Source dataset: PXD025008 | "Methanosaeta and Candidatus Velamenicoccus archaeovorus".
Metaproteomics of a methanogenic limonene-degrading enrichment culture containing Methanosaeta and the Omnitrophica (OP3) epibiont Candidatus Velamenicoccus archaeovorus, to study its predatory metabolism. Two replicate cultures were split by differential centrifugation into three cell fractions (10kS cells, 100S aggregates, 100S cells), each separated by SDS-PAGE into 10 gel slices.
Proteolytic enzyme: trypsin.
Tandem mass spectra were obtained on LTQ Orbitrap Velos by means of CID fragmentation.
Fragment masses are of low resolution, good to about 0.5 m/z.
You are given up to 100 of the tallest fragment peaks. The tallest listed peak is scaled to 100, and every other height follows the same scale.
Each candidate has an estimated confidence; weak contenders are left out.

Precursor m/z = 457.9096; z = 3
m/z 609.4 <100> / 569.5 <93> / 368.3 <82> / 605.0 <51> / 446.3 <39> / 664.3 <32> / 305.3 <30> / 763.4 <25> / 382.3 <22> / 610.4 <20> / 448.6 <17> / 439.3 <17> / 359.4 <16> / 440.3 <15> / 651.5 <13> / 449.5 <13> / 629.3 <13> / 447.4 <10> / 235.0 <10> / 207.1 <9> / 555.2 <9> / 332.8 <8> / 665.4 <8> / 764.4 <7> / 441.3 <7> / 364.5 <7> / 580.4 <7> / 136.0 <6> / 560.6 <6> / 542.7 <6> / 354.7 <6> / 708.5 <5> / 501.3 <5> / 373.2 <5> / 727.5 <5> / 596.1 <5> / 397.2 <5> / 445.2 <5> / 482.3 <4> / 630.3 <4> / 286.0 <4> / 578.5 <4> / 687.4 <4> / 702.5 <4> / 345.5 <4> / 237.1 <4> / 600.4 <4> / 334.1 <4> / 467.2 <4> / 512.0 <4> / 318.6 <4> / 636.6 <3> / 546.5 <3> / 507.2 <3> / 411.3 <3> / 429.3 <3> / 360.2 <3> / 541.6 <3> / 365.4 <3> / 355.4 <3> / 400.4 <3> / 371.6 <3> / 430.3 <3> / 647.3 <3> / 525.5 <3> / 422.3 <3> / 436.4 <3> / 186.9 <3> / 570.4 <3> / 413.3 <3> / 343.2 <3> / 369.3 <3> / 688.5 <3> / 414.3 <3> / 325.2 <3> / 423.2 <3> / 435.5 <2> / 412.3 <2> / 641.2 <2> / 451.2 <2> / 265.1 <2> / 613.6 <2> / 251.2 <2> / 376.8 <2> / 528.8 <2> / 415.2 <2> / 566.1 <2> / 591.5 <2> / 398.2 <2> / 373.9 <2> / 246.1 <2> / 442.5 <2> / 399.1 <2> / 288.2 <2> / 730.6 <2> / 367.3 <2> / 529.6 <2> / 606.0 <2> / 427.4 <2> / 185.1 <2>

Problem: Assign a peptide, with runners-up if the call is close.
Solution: YADKDAVYSLVK (confident, 99%)

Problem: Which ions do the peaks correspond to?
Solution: 207.1: a2; 235.0: b2; 305.3: y5^2; 332.8: b6^2; 359.4: y3; 360.2: y3 isotope; 382.3: b7^2; 446.3: y4; 447.4: y4 isotope; 569.5: y10^2; 605.0: y11^2; 609.4: y5; 610.4: y5 isotope; 664.3: b6; 665.4: b6 isotope; 708.5: y6; 763.4: b7; 764.4: b7 isotope

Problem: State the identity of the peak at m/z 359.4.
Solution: You are looking at y3 at m/z 359.4, which corresponds to the last 3 residues (LVK), charge 1+.

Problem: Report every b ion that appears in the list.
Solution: b2, b6 and b7.